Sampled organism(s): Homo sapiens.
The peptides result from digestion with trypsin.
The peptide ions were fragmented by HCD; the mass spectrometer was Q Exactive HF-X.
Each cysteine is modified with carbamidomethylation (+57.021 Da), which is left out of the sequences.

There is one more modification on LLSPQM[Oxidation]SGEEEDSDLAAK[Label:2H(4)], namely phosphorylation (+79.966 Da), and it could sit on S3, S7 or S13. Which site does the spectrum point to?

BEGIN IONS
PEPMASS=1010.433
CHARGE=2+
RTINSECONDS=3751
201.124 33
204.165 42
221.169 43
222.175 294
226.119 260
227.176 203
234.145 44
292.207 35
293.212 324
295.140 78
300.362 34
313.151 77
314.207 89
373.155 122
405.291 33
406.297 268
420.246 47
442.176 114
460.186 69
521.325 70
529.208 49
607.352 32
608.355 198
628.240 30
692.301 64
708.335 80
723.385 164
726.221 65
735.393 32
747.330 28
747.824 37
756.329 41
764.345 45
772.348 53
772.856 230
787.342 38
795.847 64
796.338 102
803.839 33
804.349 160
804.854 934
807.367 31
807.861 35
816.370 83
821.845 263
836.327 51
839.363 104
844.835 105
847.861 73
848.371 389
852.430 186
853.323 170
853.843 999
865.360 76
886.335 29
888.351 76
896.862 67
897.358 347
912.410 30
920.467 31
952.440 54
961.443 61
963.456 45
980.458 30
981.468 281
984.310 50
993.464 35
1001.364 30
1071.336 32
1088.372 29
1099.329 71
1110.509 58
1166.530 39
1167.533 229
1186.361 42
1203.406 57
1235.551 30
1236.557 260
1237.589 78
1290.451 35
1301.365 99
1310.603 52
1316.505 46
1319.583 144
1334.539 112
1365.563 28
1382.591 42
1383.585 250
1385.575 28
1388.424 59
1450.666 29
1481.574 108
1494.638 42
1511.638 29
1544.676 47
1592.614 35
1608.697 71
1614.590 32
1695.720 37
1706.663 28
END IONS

Site assignment: S7 (LLSPQM[Oxidation]S[Phospho]GEEEDSDLAAK[Label:2H(4)]). The observation of b3 at 314.207, y15++ at 853.843 and y12 at 1334.539 is consistent with S7 and inconsistent with S3. Putting the modification on S7 matches y6 at 608.355, y9 at 981.468 and y11 at 1167.533; putting it on S13 does not.

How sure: strong, 90%
Fragment matches: y2 +AK[Label:2H(4)] at 222.175; y3 +A at 293.212; y4 +L at 406.297; y5 +D at 521.325; y6 +S at 608.355; y7 +D at 723.385; y8 +E at 852.430; y9 +E at 981.468; y10 +E at 1110.509; y11 +G at 1167.533; y12 +S[Phospho] at 1334.539; y13 +M[Oxidation] at 1481.574; y15++ +PQ at 853.843; y16++ +S at 897.358; b2 +LL at 227.176; b3 +S at 314.207; b14 at 1614.590; y2-H2O at 204.165; y9-H2O at 963.456; y12-H3PO4 at 1236.557; y13-H3PO4 at 1383.585; y13-H3PO4++ at 692.301; y14-H3PO4 at 1511.638; y14-H3PO4++ at 756.329; y15-H3PO4 at 1608.697; y15-H3PO4++ at 804.854; y15-CH4SO++ at 821.845; y15-H2O++ at 844.835; y16-H3PO4 at 1695.720; y16-H3PO4++ at 848.371; y16-CH4SO++ at 865.360; y16-H2O++ at 888.351; b7-NH3 at 836.327; int. LS at 201.124; int. PQ at 226.119; int. SPQ-H2O at 295.140; int. SPQ at 313.151; int. PQM[Oxidation] at 373.155; int. SPQM[Oxidation] at 460.186; int. PQM[Oxidation]S[Phospho]GE at 726.221